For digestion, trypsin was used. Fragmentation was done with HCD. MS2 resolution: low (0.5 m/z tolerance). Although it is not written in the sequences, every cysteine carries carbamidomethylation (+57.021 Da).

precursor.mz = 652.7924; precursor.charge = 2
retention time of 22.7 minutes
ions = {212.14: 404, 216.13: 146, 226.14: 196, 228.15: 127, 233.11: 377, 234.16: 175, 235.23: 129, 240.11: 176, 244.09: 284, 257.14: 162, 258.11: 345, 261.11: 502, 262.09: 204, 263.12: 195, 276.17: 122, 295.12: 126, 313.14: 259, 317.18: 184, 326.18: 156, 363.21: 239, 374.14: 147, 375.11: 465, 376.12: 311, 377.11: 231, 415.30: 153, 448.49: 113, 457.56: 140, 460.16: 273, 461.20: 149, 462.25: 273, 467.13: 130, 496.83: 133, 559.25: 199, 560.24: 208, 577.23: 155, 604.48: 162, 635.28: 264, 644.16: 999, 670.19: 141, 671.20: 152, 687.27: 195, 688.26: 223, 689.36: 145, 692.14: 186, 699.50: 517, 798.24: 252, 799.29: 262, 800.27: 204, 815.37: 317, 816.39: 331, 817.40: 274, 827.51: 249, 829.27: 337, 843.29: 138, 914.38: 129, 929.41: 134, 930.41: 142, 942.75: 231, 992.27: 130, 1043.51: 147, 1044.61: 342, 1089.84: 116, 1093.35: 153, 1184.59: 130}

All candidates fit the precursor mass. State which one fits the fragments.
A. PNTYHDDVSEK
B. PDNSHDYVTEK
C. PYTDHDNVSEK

The answer is A. Matching b and y ions: 15 for A, 5 for B and 8 for C.

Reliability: 99%
Matched peaks:
644.16 → p-H2O^2+
212.14 → b2
258.11 → y2-H2O
829.27 → y7
462.25 → y4
313.14 → b3
363.21 → y3
560.24 → y5-NH3
559.25 → y5-H2O
604.48 → y10^2+
577.23 → y5
415.30 → y7^2+
1093.35 → y9
843.29 → b7
496.83 → y8^2+
914.38 → a8
295.12 → b3-H2O
276.17 → y2